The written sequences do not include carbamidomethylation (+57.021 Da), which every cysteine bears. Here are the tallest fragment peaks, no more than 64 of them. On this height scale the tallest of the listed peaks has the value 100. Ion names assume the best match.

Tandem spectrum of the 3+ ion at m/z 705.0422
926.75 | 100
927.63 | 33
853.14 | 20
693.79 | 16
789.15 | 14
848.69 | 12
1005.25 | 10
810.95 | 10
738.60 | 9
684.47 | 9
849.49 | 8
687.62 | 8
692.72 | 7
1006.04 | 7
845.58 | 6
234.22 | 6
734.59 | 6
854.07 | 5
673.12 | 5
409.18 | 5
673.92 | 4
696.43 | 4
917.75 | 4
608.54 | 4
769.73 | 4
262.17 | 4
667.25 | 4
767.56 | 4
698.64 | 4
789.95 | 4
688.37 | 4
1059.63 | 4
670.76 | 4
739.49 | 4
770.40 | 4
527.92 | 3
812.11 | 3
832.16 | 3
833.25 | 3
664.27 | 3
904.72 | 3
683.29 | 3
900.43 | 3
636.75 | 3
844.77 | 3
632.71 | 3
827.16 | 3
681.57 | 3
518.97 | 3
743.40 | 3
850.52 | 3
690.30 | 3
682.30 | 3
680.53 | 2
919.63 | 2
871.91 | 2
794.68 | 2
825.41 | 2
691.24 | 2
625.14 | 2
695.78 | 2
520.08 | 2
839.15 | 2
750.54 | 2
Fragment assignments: y6 = 750.54; y9 = 1059.63; y10^2+ = 608.54; y12^2+ = 738.60; y13^2+ = 789.15; y14^2+ = 853.14; y15^2+ = 926.75; b2 = 262.17; b3 = 409.18; b8^2+ = 527.92
Proposed peptide: NFFQTMERPIVLLVDYK
Reliability: 99%
Modified residues: none
Theoretical neutral mass: 2112.1078 Da
Precursor error: -1.4 ppm
Intensity explained: 38%
Backbone bonds with an ion: 7 of 16
Neutral mass: 2112.105 Da

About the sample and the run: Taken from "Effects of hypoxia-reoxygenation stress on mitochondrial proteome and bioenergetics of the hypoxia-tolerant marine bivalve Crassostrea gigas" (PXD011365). Organism(s): Magallana gigas. The peptides come from proteins digested with trypsin. The fragment scans are low resolution (about ±0.5 m/z).